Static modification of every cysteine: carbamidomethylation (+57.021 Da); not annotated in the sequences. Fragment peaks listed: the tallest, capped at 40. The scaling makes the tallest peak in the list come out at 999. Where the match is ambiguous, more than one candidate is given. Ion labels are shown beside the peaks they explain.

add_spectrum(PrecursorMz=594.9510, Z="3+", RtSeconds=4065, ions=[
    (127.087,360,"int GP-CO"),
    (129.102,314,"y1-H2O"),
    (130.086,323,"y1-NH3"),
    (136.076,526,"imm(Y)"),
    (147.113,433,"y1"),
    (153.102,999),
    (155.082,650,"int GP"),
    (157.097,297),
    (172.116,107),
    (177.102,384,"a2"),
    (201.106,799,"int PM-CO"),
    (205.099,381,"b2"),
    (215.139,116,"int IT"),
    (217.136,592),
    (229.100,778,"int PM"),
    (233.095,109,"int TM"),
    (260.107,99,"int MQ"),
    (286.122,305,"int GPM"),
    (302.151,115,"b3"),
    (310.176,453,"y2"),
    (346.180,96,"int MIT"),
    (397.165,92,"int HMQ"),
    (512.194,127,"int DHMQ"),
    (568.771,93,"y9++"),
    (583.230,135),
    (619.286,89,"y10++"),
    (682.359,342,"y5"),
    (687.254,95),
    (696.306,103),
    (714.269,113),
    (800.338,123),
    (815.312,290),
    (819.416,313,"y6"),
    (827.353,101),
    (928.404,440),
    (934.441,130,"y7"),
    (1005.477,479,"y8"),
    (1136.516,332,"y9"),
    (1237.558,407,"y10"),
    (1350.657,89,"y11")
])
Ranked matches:
  FGPMITMADHMQIYK, 99%
Mods: none
Precursor mass error: +0.5 ppm
Bonds covered: 11 of 14
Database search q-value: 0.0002
Residues the ladder does not order: F1-G2, M11-I13

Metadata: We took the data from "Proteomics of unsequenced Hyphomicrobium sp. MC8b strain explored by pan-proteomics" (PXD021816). The origin of the sample is Hyphomicrobium sp. MC8b. Recorded for this sample: strain: MC8b; material: cells; medium: mineral minimal medium; time: exponential phase; genome: PRJEB40967. Digestion enzyme: trypsin. Measurements were performed with Q Exactive HF as the instrument.